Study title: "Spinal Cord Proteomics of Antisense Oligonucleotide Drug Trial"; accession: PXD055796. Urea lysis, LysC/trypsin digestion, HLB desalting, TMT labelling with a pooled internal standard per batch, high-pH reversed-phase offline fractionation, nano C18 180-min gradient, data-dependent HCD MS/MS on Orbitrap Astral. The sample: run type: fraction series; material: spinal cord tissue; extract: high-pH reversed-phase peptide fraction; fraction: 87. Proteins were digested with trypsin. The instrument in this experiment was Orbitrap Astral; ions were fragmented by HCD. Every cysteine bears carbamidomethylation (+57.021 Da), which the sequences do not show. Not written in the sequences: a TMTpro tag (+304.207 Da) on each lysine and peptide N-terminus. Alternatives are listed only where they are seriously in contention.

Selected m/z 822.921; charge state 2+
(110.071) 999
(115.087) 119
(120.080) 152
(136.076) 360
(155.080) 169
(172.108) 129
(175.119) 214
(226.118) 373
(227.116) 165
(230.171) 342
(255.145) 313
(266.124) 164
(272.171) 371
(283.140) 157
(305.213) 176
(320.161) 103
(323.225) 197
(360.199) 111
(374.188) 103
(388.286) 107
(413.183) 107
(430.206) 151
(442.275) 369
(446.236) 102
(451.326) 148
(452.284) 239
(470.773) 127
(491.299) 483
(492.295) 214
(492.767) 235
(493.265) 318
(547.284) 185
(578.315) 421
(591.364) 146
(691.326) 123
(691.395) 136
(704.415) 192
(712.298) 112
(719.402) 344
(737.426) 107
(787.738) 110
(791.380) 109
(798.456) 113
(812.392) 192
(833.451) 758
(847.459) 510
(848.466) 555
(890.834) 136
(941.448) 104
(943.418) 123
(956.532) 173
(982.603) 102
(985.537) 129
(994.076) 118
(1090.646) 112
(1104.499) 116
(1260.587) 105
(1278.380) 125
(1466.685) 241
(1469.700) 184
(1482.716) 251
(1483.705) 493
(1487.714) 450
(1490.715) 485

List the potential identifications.
FNMDEYVGLPR
Conf.: 99%
Other possibilities: nothing close

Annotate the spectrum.
y7 833.45, y2 272.17, y4 442.28, imm(Y) 136.08, y2-NH3 255.15, b1 452.28, y1 175.12, b4 812.39, y6 704.42, whole tag 305.21, imm(F) 120.08, b6 1104.50, b8 1260.59, YVG internal 320.16

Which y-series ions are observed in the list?
y1, y2, y4, y6 and y7.

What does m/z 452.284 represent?
The peak at m/z 452.284 comes from b1, that is, the first residue (F), charge 1+.